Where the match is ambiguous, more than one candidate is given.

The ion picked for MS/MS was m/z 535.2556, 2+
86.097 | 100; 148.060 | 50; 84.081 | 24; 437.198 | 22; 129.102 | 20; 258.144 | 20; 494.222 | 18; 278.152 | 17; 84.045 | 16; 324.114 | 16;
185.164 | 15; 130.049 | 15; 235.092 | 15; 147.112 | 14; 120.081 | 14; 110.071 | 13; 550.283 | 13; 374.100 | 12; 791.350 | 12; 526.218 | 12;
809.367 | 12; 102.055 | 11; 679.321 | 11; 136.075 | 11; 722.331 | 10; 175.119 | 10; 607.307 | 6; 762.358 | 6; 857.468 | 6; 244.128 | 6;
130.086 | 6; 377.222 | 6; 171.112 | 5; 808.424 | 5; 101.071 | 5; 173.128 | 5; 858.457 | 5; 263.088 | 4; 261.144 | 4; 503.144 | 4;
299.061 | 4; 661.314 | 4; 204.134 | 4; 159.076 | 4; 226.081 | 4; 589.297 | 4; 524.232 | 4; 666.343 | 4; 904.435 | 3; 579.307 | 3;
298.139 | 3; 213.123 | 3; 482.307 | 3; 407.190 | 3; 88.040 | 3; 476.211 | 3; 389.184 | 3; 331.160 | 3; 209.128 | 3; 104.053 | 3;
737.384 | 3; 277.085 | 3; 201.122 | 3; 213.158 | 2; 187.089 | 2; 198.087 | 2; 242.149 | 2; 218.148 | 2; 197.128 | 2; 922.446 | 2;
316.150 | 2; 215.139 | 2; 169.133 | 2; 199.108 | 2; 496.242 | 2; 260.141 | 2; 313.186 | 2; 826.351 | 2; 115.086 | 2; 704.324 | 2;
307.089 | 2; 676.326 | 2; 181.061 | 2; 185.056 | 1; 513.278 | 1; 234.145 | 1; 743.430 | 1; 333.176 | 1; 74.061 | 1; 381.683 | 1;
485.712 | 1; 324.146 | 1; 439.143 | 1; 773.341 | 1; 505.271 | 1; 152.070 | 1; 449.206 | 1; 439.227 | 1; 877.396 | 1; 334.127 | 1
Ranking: {"KDYSIDSIE": "99%"}
Mass error: -0.8 ppm; Intensity explained: 46%; Cleavages seen: 7 of 8; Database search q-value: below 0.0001; Protein: Polyamine transporter 3 (TPO3, Q06451); Residues: 614-622; Taxon: Saccharomyces cerevisiae
Fragment annotation: 84.045 = immonium E-H2O; 84.081 = immonium K-NH3; 86.097 = immonium L/I; 88.040 = immonium D; 102.055 = immonium E; 130.049 = y1-H2O; 136.075 = immonium Y; 148.060 = y1; 244.128 = b2; 261.144 = y2; 298.139 = SID-H2O internal; 316.150 = SID internal; 389.184 = b3-H2O; 407.190 = b3; 476.211 = b4-H2O; 494.222 = b4; 579.307 = a5; 589.297 = b5-H2O; 607.307 = b5; 704.324 = b6-H2O; 722.331 = b6; 791.350 = b7-H2O; 809.367 = b7; 904.435 = b8-H2O; 922.446 = b8

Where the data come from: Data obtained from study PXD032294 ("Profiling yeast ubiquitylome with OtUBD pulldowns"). Taxonomy: Saccharomyces cerevisiae. Sample conditions: material: whole cell lysate, affinity pulldown eluate; medium: YPD; time: mid-exponential phase. The sample was digested using trypsin. Measured on Q Exactive.